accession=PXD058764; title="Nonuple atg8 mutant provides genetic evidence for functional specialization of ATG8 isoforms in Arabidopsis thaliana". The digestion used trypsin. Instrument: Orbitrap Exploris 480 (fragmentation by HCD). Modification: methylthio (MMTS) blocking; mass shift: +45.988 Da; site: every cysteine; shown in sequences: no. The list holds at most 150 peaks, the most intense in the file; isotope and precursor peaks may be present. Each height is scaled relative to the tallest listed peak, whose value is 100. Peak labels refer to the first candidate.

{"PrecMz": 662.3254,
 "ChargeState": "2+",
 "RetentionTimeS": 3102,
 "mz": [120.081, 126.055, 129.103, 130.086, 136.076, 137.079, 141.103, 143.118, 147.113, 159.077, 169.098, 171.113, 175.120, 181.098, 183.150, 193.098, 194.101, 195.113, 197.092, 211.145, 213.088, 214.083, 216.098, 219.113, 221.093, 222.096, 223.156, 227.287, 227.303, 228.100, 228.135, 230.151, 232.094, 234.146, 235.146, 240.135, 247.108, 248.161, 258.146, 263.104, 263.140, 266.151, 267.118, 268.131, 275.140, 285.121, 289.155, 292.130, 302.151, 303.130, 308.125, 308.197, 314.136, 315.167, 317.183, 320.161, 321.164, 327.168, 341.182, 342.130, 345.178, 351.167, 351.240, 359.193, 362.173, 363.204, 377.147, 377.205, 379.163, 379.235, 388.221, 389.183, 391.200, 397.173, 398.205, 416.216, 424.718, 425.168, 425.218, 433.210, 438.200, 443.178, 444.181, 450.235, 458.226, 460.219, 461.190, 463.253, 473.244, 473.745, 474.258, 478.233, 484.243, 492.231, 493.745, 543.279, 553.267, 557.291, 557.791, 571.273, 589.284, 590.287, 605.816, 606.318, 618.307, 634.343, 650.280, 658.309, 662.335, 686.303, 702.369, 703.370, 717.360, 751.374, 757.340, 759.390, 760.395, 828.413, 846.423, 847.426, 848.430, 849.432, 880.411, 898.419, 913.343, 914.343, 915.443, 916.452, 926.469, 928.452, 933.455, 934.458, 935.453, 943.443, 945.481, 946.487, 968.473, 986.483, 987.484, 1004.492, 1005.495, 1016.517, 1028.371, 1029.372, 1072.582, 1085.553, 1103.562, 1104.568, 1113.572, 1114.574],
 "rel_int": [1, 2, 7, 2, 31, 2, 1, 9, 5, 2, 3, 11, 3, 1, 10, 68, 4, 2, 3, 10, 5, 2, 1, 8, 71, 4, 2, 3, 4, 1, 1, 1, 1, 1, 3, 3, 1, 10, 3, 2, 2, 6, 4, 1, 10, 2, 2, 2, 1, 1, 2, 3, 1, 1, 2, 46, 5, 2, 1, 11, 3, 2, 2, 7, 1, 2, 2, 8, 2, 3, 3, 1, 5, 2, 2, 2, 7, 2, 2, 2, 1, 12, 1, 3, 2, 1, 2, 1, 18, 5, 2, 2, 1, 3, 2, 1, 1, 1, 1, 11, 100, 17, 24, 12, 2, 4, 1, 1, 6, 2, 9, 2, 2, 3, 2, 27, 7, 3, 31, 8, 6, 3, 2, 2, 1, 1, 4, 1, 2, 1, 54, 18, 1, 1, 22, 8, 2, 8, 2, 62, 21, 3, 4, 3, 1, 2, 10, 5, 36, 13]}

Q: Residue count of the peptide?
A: Residue count: 13.

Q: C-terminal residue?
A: Lysine, i.e. K.

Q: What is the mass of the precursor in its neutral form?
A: M = (m/z − 1.00728) × 2 = 1322.636 Da.

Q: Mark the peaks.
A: 129.103: y1-H2O | 130.086: y1-NH3 | 136.076: immonium Y | 137.079: immonium Y+i | 143.118: internal VA-CO | 147.113: y1 | 159.077: internal AS | 171.113: internal VA | 183.150: internal LP-CO | 193.098: a2 | 194.101: a2+i | 211.145: internal LP | 213.088: internal PD | 214.083: internal SSG-H2O | 221.093: b2 | 222.096: b2+i | 230.151: y2-H2O | 232.094: internal SSG | 235.146: internal YV-CO | 240.135: internal VAS-H2O | 248.161: y2 | 258.146: internal VAS | 263.140: internal YV | 302.151: b3-H2O | 303.130: internal ASSG | 320.161: b3 | 321.164: b3+i | 342.130: internal PDE | 345.178: internal VASS | 359.193: y3-H2O | 363.204: a4 | 377.205: y3 | 391.200: b4 | 443.178: internal PDET | 444.181: internal PDET+i | 450.235: a5 | 458.226: y9-H2O(2+) | 460.219: b5-H2O | 478.233: b5 | 492.231: y4 | 493.745: y10-H2O(2+) | 543.279: y11-H2O(2+) | 571.273: y5-H2O | 589.284: y5 | 590.287: y5+i | 702.369: y6 | 703.370: y6+i | 717.360: b8-H2O | 759.390: y7 | 760.395: y7+i | 828.413: y8-H2O | 846.423: y8 | 847.426: y8+i | 848.430: y8+2i | 849.432: y8+3i | 915.443: y9-H2O | 916.452: y9-H2O+i | 933.455: y9 | 934.458: y9+i | 935.453: y9+2i | 986.483: y10-H2O | 987.484: y10-H2O+i | 1004.492: y10 | 1005.495: y10+i | 1085.553: y11-H2O | 1103.562: y11 | 1104.568: y11+i

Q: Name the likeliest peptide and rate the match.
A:
- GYVASSGLPDETK [0.99]

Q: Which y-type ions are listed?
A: y1, y2, y3, y4, y5, y6, y7, y8, y9, y10 and y11.

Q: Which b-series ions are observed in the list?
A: b2, b3, b4 and b5.